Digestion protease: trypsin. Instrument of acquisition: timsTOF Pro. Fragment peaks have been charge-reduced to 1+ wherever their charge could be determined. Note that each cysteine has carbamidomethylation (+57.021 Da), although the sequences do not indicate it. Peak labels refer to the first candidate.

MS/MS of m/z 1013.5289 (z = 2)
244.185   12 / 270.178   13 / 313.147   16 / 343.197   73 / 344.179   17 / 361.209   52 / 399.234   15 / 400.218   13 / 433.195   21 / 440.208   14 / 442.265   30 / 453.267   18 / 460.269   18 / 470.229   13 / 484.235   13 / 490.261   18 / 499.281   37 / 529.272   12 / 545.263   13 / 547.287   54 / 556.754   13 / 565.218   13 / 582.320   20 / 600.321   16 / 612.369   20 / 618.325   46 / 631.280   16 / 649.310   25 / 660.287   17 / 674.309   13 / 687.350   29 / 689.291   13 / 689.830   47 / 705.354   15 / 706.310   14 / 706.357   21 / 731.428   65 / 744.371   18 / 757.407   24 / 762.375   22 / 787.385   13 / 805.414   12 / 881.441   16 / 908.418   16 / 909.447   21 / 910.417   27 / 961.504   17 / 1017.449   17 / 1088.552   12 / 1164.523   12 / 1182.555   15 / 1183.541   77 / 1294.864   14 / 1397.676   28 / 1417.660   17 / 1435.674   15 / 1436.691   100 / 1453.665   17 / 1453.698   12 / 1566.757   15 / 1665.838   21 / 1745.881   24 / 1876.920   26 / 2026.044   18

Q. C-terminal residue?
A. L/I, that is, leucine or isoleucine.

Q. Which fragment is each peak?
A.
361.209 y3 +QTL
460.269 y4 +V
731.428 y7 +TGL
547.287 b5
618.325 b6 +A
705.354 b7 +S
762.375 b8 +G
909.447 b9 +F
1182.555 b12 +SDA
1453.698 b15 +LTG
1566.757 b16 +L
1665.838 b17 +V
343.197 y3-18
344.179 y3-17
442.265 y4-18
612.369 y6-18
529.272 b5-18
600.321 b6-18
687.350 b7-18
744.371 b8-18
1164.523 b12-18
1435.674 b15-18
1436.691 b15-17
1876.920 b19-18
2026.044 prec

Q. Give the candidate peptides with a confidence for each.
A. IFASQASGFSDALTGLVQTL
Estimated probability: 99%
Other contenders: -

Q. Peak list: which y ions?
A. y3, y4 and y7.

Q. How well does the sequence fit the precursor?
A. The theoretical value, m/z 1013.5282, yields a relative error of +0.7 ppm.